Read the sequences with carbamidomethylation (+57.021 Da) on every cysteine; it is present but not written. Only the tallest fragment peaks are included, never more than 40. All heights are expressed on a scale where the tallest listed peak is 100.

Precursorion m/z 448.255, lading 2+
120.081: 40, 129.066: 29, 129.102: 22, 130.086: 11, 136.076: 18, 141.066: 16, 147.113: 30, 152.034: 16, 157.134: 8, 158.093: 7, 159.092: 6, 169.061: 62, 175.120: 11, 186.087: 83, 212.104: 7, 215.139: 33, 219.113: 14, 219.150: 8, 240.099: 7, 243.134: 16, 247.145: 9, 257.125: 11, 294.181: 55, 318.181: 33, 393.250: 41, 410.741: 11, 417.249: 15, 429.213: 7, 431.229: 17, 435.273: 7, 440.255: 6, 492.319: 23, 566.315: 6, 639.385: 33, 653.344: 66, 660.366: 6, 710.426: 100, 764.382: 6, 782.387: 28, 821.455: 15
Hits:
* GQAFVVFK (prob. 99%)
Modifications: none
Chemical formula: C44H66N10O10
Calculated monoisotopic mass: 894.4963 Da
Intensity explained: 66%
Bond coverage: 6 of 7
Peak labels: 120.081 immonium F, 129.102 y1-H2O+, 130.086 y1-NH3+, 147.113 y1+, 158.093 a2+, 169.061 b2-NH3+, 186.087 b2+, 219.113 AF internal, 219.150 FV-CO internal, 240.099 b3-NH3+, 247.145 FV internal, 257.125 b3+, 294.181 y2+, 318.181 AFV internal, 393.250 y3+, 417.249 AFVV internal, 492.319 y4+, 639.385 y5+, 710.426 y6+, 821.455 y7-NH3+

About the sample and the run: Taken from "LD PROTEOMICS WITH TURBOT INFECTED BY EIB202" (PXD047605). Sample species: Scophthalmus maximus. Sample conditions: material: liver lipid droplets; time: 48 hours post-injection; treatment: PBS injection (control). Proteins were digested with trypsin. The peptide ions were fragmented by HCD; the mass spectrometer was Q Exactive HF.